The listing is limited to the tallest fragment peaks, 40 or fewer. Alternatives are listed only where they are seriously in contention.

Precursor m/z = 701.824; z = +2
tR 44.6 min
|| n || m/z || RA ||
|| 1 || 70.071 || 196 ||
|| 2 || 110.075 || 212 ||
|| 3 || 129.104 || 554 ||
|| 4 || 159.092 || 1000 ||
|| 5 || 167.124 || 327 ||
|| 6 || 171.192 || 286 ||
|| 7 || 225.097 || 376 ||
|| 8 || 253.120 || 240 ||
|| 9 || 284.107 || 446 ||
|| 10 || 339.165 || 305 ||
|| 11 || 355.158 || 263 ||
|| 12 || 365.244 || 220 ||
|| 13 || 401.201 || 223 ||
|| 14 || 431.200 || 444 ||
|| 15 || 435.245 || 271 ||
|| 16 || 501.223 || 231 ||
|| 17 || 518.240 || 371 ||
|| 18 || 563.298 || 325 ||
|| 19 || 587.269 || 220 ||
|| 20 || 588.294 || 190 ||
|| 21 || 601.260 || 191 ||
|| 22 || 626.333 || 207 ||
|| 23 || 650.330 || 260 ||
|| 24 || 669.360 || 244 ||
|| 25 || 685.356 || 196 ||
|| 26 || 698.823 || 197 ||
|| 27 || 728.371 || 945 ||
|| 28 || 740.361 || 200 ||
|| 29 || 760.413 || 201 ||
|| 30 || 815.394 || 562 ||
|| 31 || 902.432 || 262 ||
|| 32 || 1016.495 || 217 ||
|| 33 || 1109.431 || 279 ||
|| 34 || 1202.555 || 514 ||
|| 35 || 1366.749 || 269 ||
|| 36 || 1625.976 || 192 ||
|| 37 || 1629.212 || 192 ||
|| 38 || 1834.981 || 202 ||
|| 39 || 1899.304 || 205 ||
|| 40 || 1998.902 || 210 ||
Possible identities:
* AEWNSSPISHQF - 99%
Modifications: none | Intensity explained: 35% | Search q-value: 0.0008 | Observed mass: 1401.633 Da | Order taken from the database: A1-E2, P7-I8, H10-F12
Matched peaks:
ion	m/z
immonium W	159.092
y3	431.200
y4	518.240
y6	728.371
y7	815.394
y8	902.432
y9	1016.495
y10	1202.555

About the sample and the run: Species of origin: Homo sapiens. Experimental condition: strain: LCL 721.220; material: B-lymphoblast cell line; genotype: HLA-B*44:02 with tapasin; extract: MHC class I immunoaffinity purified peptides, acid eluted; fraction: 8. Keep in mind that nobody digested this sample with a protease before measuring it. Note that the instrument was TripleTOF 5600.